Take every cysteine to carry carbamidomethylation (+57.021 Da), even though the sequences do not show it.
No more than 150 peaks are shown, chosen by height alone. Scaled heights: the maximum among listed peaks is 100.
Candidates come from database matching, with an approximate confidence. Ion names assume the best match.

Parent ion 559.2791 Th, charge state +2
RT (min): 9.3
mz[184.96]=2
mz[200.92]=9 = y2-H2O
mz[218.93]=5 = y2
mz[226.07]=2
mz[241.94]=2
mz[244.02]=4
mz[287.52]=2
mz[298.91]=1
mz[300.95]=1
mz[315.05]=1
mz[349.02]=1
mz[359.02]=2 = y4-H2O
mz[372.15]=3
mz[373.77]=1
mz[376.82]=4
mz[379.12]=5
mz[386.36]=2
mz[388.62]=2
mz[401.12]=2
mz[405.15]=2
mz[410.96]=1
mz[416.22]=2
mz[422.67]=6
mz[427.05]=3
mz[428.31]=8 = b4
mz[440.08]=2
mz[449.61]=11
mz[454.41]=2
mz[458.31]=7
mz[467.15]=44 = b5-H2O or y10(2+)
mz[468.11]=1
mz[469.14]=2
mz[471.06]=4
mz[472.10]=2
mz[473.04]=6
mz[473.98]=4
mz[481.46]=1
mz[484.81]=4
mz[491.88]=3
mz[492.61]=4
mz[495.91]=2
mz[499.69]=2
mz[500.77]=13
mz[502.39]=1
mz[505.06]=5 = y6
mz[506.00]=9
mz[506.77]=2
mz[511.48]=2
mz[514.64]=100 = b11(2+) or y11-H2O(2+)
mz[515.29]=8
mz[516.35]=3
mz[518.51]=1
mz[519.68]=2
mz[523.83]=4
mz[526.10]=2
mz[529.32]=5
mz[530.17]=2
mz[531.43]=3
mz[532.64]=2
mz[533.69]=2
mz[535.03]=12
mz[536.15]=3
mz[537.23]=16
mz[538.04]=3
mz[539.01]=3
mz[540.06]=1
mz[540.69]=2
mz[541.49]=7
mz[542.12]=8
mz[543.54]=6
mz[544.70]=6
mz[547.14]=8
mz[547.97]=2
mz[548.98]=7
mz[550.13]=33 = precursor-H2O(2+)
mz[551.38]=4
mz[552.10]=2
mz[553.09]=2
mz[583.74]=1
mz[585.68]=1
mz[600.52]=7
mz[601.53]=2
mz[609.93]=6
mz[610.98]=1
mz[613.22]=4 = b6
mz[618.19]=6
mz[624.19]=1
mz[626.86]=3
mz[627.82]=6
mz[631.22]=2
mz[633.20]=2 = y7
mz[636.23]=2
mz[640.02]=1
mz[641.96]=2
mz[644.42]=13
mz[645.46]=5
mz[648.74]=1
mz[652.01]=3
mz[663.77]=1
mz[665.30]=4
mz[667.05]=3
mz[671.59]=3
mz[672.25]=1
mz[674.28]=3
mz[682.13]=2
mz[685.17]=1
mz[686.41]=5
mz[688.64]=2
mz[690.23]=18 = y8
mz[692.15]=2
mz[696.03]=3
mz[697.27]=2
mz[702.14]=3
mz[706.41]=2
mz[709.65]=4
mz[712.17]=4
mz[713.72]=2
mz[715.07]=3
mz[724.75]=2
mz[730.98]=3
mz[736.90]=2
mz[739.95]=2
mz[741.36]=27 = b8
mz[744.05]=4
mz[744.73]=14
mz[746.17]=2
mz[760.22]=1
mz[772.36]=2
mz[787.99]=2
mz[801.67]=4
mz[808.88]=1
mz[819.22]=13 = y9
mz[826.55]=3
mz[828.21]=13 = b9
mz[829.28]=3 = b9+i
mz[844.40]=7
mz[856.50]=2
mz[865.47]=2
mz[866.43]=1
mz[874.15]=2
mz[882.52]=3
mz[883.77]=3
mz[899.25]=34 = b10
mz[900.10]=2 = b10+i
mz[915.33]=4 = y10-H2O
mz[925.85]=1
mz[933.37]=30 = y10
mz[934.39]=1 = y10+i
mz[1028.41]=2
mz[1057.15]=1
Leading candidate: AINEGKGASAEA, 99%
PTMs: none | Chemical formula: C45H76N14O19 | Share of listed intensity explained: 45% | Taxon: Akkermansia muciniphila | Precursor neutral mass: 1116.544 Da | Residues the ladder does not order: A1-I2, G7-A8, E11-A12

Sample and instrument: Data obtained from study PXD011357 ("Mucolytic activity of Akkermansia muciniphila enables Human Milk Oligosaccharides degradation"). Species of origin: Akkermansia muciniphila ATCC BAA-835. The study asks whether Akkermansia muciniphila can grow on human milk and degrade human milk oligosaccharides using its mucin-degrading enzymes. Label-free proteomics compared cells grown in basal medium with purified mucin (15 h) against cells grown with 10% human milk (48 h), with 4 biological replicates each and each gel lane cut into three slices. The sample: strain: Muc T (ATCC BAA-835); material: cells; genotype: wild type; medium: basal medium with 0.5% purified mucin; time: 15 h. Protease used: trypsin. Measured on LTQ Orbitrap (CID). Fragment tolerance: 0.5 m/z.